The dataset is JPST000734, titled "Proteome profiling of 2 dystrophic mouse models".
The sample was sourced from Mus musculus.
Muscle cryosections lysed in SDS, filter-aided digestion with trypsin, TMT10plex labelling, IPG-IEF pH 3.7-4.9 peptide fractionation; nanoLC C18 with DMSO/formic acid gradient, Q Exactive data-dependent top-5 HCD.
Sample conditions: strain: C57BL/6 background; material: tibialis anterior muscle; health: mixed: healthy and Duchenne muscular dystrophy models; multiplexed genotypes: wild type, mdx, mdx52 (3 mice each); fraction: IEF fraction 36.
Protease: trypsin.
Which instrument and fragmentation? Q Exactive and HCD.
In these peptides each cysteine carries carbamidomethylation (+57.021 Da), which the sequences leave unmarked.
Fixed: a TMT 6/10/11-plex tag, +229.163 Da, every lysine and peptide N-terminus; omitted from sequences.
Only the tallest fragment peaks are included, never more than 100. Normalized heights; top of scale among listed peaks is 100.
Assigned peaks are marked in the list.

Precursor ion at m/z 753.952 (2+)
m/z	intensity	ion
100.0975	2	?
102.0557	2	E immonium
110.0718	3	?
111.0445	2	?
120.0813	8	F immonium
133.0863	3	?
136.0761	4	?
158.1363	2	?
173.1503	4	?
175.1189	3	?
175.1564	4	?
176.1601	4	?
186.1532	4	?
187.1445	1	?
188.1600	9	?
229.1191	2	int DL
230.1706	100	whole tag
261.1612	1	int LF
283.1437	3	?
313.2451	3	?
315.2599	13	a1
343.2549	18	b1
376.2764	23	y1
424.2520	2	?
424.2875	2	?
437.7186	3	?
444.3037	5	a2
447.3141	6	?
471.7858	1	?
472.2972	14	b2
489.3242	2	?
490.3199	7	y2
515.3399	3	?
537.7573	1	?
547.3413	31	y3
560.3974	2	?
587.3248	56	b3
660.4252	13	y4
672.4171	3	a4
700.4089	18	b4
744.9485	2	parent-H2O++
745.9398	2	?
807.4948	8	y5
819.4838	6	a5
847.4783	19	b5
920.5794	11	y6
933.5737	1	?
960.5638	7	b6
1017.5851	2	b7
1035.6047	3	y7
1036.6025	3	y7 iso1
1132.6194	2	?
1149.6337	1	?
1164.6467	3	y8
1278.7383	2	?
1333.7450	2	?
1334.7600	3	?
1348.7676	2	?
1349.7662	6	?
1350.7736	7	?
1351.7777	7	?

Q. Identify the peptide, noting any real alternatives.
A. LEDLFIGNK (0.99)

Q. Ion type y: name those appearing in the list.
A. y1, y2, y3, y4, y5, y6, y7 and y8.

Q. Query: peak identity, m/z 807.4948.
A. m/z 807.4948 corresponds to y5, i.e. the last 5 residues (FIGNK), charge 1+.

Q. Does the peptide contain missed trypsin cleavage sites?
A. It has none.

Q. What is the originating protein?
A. Nucleoside diphosphate kinase homolog 7 (Nme7, Q9QXL8), residues 76 to 84.